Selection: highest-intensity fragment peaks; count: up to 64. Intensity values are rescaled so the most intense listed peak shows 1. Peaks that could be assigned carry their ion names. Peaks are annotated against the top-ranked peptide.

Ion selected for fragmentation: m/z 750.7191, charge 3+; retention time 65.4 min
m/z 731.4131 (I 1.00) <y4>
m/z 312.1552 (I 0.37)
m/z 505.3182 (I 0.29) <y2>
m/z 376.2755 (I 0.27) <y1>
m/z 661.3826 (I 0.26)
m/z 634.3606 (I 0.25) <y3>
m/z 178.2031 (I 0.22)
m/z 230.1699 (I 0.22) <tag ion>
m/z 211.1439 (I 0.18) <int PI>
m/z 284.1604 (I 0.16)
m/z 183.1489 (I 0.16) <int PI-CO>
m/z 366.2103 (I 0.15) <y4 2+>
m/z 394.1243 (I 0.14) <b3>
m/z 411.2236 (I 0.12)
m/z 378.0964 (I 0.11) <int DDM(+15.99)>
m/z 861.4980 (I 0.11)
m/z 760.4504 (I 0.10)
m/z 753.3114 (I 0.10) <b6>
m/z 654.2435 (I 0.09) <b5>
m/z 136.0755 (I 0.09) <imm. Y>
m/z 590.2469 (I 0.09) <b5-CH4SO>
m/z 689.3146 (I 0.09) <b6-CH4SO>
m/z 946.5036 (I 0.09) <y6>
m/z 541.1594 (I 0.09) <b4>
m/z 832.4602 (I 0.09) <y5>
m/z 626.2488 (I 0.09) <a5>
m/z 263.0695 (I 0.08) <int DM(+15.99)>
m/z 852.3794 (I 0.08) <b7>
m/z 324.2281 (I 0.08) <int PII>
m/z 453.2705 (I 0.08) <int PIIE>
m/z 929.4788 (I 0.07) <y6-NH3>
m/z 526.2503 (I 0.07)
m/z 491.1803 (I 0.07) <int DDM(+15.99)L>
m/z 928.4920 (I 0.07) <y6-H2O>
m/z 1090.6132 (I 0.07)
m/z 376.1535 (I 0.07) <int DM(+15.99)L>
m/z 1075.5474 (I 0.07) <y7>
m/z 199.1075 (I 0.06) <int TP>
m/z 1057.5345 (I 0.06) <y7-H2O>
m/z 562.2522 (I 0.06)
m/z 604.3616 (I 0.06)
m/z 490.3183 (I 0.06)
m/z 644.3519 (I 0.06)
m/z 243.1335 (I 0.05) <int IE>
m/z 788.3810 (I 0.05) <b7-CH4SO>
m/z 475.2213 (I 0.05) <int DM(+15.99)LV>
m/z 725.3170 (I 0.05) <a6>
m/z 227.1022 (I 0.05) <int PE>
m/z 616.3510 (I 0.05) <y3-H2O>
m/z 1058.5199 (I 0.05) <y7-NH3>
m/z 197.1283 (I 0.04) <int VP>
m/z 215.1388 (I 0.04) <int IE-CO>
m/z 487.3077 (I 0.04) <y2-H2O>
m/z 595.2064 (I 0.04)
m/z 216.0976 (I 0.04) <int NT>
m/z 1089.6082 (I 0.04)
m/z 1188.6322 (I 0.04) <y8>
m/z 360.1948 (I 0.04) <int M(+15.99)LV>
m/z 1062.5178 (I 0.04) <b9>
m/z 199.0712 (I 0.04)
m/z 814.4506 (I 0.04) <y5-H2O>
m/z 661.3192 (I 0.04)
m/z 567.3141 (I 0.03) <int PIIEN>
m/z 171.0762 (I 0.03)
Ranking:
* YDDM(+15.99)LVVPIIENTPEEK(+229.16) | confident, 99%
Modifications: oxidation on M4 and a TMT 6/10/11-plex tag on K17
Calculated monoisotopic mass: 2249.1340 Da
Precursor error: +0.6 ppm
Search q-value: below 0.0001
Precursor neutral mass: 2249.135 Da

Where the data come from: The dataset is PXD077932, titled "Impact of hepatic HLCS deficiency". Derived from Mus musculus. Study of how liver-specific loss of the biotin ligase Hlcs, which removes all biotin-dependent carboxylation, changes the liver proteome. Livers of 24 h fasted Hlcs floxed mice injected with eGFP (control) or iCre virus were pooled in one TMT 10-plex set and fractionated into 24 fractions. Sample conditions: run type: fraction series; material: liver; genotype: Hlcs floxed; time: 24 h fasted; tmt mix: eGFP-injected control and iCre-injected Hlcs liver knockout; fraction: 20. Protein digestion was performed with trypsin. These are HCD spectra acquired on Orbitrap Fusion Lumos.